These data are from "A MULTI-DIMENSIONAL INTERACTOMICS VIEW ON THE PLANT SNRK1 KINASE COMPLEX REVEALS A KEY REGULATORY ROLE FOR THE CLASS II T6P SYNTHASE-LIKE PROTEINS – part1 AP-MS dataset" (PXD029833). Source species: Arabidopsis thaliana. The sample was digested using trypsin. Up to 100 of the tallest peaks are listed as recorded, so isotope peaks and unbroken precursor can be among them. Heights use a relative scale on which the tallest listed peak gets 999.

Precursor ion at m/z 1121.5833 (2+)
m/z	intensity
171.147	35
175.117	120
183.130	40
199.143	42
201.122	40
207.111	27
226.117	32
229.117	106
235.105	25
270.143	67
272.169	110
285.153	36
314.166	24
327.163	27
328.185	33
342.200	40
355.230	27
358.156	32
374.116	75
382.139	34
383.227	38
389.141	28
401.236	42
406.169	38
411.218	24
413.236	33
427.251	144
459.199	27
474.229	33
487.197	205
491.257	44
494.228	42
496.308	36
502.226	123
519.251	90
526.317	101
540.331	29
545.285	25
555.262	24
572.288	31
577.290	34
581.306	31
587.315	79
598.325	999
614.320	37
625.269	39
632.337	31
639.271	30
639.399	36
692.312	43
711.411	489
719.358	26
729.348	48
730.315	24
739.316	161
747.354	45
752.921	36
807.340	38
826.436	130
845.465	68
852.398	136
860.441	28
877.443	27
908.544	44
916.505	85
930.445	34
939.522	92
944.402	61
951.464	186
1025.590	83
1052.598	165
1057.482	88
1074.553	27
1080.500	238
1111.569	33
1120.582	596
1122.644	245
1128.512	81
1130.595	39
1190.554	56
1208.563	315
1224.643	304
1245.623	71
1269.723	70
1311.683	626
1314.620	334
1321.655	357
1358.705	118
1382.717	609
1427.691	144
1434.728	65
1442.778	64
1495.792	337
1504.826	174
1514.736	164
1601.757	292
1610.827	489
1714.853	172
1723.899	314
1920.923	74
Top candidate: SFGNLLDLASGDLLDIPQTPR
Assignment confidence: probable, 90%
Other candidates: none
Mods: none
Molecular formula: C99H160N26O33
Theoretical neutral mass: 2241.1641 Da
Bonds covered: 15 of 20
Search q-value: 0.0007
Annotated peaks: 175.117 is y_1+, 207.111 is a_2+, 226.117 is internal PQ, 229.117 is internal LD, 235.105 is b_2+, 272.169 is y_2+, 285.153 is internal GNL, 327.163 is internal PQT, 342.200 is internal LLD, 389.141 is b_4-NH3+, 406.169 is b_4+, 413.236 is internal LDLA, 491.257 is a_5+, 502.226 is b_5-NH3+, 519.251 is b_5+, 581.306 is y_5-NH3+, 598.325 is y_5+, 614.320 is b_6-H2O+, 632.337 is b_6+, 711.411 is y_6+, 729.348 is b_7-H2O+, 747.354 is b_7+, 826.436 is y_7+, 860.441 is b_8+, 939.522 is y_8+, 1052.598 is y_9+, 1190.554 is b_12+, 1224.643 is y_11+, 1311.683 is y_12+, 1382.717 is y_13+, 1495.792 is y_14+, 1514.736 is b_15-NH3+, 1610.827 is y_15+, 1723.899 is y_16+
Likely interfering peptide: LSSIILQQLDDVAGDVSGLAVK [z=2] - 201.122 is b_2+, 401.236 is b_4+, 845.465 is y_9+, 916.505 is y_10+, 1130.595 is y_12+, 1245.623 is y_13+, 1358.705 is y_14+